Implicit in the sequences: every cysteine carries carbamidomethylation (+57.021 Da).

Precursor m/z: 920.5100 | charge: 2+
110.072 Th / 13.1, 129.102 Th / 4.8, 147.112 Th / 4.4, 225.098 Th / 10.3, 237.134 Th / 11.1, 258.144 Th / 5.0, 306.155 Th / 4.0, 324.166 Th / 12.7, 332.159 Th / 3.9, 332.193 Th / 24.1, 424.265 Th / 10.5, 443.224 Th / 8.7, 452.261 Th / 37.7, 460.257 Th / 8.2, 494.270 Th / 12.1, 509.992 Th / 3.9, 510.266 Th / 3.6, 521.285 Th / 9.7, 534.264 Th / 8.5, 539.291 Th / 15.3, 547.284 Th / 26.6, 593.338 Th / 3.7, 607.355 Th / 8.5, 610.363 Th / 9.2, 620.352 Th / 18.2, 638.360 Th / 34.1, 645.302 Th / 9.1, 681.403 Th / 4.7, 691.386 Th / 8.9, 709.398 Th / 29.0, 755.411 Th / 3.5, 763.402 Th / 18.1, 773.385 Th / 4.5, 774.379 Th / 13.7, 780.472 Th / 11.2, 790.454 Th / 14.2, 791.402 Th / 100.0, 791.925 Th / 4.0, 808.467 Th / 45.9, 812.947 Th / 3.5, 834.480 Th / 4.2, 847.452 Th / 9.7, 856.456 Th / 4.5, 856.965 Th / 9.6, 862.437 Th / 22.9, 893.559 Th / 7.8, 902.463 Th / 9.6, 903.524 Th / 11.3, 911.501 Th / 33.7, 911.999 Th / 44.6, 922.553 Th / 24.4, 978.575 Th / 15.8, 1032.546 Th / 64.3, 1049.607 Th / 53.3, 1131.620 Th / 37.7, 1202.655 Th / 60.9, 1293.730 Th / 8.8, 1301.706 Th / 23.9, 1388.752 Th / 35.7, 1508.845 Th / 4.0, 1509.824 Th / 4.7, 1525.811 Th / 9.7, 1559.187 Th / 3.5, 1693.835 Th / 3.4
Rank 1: KSVHSVAVIGAPFSQGQK
How sure: 0.98
PTMs: none; Elemental formula: C82H134N24O24; Error: +2.8 ppm; Share of listed intensity explained: 88%; Bond coverage: 14 of 17; Neutral mass: 1839.005 Da; Stretches of unproven order: I9-G10, P12-F13, G16-Q17
Marked peaks: imm. H 110.072 | y_1-18 129.102 | y_1 147.112 | int. HS 225.098 | int. VH 237.134 | y_2-17 258.144 | int. SVH-18 306.155 | int. SVH 324.166 | int. PFS 332.159 | y_3 332.193 | a_4 424.265 | y_4-17 443.224 | b_4 452.261 | y_4 460.257 | b_5-18 521.285 | b_5 539.291 | y_5 547.284 | a_6 610.363 | b_6-18 620.352 | b_6 638.360 | int. PFSQGQ 645.302 | a_7 681.403 | b_7-18 691.386 | b_7 709.398 | y_15^2+ 763.402 | y_7-18 773.385 | y_7-17 774.379 | a_8 780.472 | b_8-18 790.454 | y_7 791.402 | b_8 808.467 | y_16^2+ 812.947 | b_17^2+ 847.452 | y_17^2+ 856.456 | y_8 862.437 | precursor-18^2+ 911.501 | precursor-17^2+ 911.999 | b_10 978.575 | y_10 1032.546 | b_11 1049.607 | y_11 1131.620 | y_12 1202.655 | b_13 1293.730 | y_13 1301.706 | y_14 1388.752 | y_15 1525.811

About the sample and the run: The sample was prepared from Homo sapiens. Proteolytic enzyme: trypsin. Precursor fragmentation: HCD.